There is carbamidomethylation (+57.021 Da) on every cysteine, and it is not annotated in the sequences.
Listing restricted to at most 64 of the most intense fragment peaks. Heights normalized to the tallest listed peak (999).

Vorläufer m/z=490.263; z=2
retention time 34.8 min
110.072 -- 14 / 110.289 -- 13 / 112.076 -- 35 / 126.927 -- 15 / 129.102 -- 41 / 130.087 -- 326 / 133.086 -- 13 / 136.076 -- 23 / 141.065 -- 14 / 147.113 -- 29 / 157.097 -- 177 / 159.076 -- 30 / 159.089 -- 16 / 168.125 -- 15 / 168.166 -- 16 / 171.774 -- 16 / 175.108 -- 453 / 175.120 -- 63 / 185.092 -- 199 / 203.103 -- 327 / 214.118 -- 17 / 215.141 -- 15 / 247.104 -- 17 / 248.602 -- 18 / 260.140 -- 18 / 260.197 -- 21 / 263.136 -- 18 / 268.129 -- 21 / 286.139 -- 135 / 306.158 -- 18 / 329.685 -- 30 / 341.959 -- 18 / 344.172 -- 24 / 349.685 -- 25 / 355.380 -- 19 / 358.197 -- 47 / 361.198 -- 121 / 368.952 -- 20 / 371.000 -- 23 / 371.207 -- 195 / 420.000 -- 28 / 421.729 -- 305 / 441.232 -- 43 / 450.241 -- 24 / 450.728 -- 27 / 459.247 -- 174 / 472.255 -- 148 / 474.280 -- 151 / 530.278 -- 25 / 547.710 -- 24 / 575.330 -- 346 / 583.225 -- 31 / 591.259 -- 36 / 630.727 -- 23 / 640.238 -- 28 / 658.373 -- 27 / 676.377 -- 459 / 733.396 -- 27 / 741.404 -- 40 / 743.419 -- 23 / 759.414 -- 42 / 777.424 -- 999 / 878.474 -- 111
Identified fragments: y1 +R = 175.120, y2 +W = 361.198, y3 +L = 474.280, y4 +T = 575.330, y5 +T = 676.377, y6 +T = 777.424, y7 +T = 878.474, b2 +TT = 203.103, y2-NH3 = 344.172, y5-H2O = 658.373, y5-H2O(2+) = 329.685, y6-H2O = 759.414, b2-H2O = 185.092, b3-H2O = 286.139, a2 = 175.108, int. TL = 215.141, immonium W = 159.089
Possible identities:
#1 TTTTTLWR, confident
Calculated mass: 978.5134 Da; Explained intensity: 61%; Bonds covered: 7 of 7; Observed mass: 978.511 Da; Stretches of unproven order: none

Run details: The sample material stems from Homo sapiens. Frag. method: HCD.